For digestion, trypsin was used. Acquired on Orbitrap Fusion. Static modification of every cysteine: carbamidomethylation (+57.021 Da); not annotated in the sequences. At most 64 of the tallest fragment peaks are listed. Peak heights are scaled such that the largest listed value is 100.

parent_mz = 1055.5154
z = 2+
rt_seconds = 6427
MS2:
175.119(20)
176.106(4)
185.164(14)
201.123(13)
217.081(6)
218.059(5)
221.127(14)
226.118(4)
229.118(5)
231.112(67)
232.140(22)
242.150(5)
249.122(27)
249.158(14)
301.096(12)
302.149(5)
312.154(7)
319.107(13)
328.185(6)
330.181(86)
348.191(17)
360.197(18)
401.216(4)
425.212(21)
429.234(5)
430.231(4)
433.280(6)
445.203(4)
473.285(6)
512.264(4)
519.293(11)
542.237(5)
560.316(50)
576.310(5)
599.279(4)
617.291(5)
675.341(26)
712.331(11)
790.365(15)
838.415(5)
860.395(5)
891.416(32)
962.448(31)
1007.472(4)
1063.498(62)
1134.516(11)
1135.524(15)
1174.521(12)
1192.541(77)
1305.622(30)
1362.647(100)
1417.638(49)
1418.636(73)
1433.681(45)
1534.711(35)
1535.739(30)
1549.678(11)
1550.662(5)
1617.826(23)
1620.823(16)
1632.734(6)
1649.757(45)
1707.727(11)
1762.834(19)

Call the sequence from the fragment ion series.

Precursor m/z 1055.5154 at 2+ works out to 2109.016 Da neutral mass.

From the C-terminus, the y series, with water plus one proton (19.018) as its origin:
y1 175.119: +156.101 = R
y2 232.140: +57.021 = G
y3 360.197: +128.057 = Q
y4 473.285: +113.088 = L/I
y5 560.316: +87.031 = S
y6 675.341: +115.025 = D
y7 790.365: +115.024 = D
y8 891.416: +101.051 = T
y9 962.448: +71.032 = A
y10 1063.498: +101.050 = T
y11 1192.541: +129.043 = E
y12 1305.622: +113.081 = L/I
y13 1362.647: +57.025 = G
y14 1433.681: +71.034 = A
y15 1534.711: +101.030 = T
y16 1649.757: +115.046 = D
y17 1762.834: +113.077 = L/I
Last y -> MH+ (whole peptide): 347.19 = a gap, left open

We read the b series from the N-terminus, starting from a proton (1.007):
b2 249.122: +248.115 = a gap that could be F + T
b3 348.191: +99.069 = V

These steps get as far as [gap 248.115]VLDTAGLETATDDSLQGR, leaving the gaps open. Leu and Ile weigh the same, so both are written L.

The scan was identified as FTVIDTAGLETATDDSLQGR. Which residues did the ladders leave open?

248.115: FT, 248.116 by calculation
Its calculated mass is 2109.023 Da, and the precursor gives 2109.016.

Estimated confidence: almost certain
Marked peaks: 175.119 is y1, 201.123 is internal-TV, 217.081 is internal-DT, 221.127 is a2, 229.118 is internal-ID, 231.112 is b2-H2O, 232.140 is y2, 249.122 is b2, 328.185 is internal-VID, 330.181 is b3-H2O, 348.191 is b3, 360.197 is y3, 429.234 is internal-TVID, 473.285 is y4, 560.316 is y5, 675.341 is y6, 790.365 is y7, 891.416 is y8, 962.448 is y9, 1063.498 is y10, 1174.521 is y11-H2O, 1192.541 is y11, 1305.622 is y12, 1362.647 is y13, 1433.681 is y14, 1534.711 is y15, 1632.734 is y16-NH3, 1649.757 is y16, 1762.834 is y17
Apparently also in the isolation window: GALCGTMPADQFFATDSYR (2+), giving 242.150 is b3, 425.212 is y3, 1134.516 is y9, 1417.638 is y12